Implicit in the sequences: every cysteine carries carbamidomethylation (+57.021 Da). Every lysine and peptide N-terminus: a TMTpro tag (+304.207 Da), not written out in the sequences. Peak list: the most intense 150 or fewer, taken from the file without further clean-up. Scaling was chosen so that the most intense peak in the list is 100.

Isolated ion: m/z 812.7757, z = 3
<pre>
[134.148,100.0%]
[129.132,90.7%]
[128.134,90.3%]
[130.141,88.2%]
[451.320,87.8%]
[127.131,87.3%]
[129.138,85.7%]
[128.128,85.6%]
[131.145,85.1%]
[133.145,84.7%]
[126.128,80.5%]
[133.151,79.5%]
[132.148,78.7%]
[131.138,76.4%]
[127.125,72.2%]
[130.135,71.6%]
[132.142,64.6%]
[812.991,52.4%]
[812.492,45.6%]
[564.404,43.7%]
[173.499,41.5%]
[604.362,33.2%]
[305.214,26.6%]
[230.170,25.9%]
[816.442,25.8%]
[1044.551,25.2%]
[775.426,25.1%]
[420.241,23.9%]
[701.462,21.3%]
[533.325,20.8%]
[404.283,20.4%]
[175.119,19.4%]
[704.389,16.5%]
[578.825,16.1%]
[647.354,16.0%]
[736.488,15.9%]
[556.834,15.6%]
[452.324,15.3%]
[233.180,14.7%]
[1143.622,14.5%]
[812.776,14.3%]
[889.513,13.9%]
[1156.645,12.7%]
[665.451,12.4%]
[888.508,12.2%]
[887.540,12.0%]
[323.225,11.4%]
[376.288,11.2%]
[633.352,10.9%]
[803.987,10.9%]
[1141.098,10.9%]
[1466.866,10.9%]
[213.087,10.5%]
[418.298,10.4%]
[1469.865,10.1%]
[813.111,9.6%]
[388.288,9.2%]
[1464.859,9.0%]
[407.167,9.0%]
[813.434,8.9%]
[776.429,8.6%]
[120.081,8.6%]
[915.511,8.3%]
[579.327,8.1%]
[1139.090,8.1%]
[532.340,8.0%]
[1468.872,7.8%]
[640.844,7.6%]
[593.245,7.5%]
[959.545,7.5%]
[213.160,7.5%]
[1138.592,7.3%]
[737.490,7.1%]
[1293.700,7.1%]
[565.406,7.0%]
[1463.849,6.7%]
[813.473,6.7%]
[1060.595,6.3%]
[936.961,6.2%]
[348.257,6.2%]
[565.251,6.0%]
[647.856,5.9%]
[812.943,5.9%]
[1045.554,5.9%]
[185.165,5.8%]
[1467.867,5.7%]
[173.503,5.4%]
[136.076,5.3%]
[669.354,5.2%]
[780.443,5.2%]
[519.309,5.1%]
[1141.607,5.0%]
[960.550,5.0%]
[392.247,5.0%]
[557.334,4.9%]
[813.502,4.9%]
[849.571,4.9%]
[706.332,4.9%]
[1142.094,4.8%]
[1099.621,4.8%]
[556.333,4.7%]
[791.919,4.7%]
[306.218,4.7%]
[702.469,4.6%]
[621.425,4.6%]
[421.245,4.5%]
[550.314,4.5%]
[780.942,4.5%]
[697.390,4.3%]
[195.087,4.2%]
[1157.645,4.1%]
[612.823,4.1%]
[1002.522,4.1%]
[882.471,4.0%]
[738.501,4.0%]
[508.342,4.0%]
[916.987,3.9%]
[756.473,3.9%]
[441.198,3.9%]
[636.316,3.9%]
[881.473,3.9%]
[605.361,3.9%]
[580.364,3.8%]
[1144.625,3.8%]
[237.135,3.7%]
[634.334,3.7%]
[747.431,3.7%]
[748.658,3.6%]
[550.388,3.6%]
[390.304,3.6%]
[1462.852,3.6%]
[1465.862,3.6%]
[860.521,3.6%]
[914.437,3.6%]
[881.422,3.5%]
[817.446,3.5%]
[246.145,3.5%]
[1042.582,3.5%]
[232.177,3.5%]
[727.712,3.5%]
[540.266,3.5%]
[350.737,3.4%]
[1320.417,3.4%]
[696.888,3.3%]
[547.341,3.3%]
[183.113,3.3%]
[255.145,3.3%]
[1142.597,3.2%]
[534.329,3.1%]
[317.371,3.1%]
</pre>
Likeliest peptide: VEAPDVEVHGPDWHLK - confident
PTMs: only the fixed ones | Bond coverage: 13 of 15 | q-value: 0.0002 | Species: Rattus norvegicus | Stretches of unproven order: P4-D5, P11-D12
Peak labels: 451.320 = y1 | 564.404 = y2 | 701.462 = y3 | 887.540 = y4 | 1099.621 = y6 | 550.314 = y6^2 | 1156.645 = y7 | 578.825 = y7^2 | 1293.700 = y8 | 647.354 = y8^2 | 696.888 = y9^2 | 916.987 = y13^2 | 404.283 = b1 | 533.325 = b2 | 604.362 = b3 | 816.442 = b5 | 915.511 = b6 | 1044.551 = b7 | 1143.622 = b8 | 640.844 = b9^2 | 669.354 = b10^2 | 936.961 = b14^2 | 376.288 = a1 | 812.776 = prec^3 | 407.167 = internal-HGPD | 441.198 = internal-PDVE | 540.266 = internal-PDVEV | 305.214 = whole tag | 126.128 = tag reporter | 127.125 = tag reporter | 127.131 = tag reporter | 128.128 = tag reporter | 128.134 = tag reporter | 129.132 = tag reporter | 129.138 = tag reporter | 130.135 = tag reporter | 130.141 = tag reporter | 131.138 = tag reporter | 131.145 = tag reporter | 132.142 = tag reporter | 132.148 = tag reporter | 133.145 = tag reporter | 133.151 = tag reporter | 134.148 = tag reporter | 306.218 = whole tag M+1 | 452.324 = y1 M+1 | 534.329 = b2 M+1 | 565.406 = y2 M+1 | 579.327 = y7^2 M+1 | 605.361 = b3 M+1 | 647.856 = y8^2 M+1 | 697.390 = y9^2 M+1 | 702.469 = y3 M+1 | 813.111 = prec^3 M+1 | 817.446 = b5 M+1 | 1045.554 = b7 M+1 | 1144.625 = b8 M+1 | 1157.645 = y7 M+1

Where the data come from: The origin of the sample is Rattus norvegicus. Sample details: material: whole brain. Enzymatic digestion was performed using trypsin. Instrument: Orbitrap Fusion; fragmentation: HCD.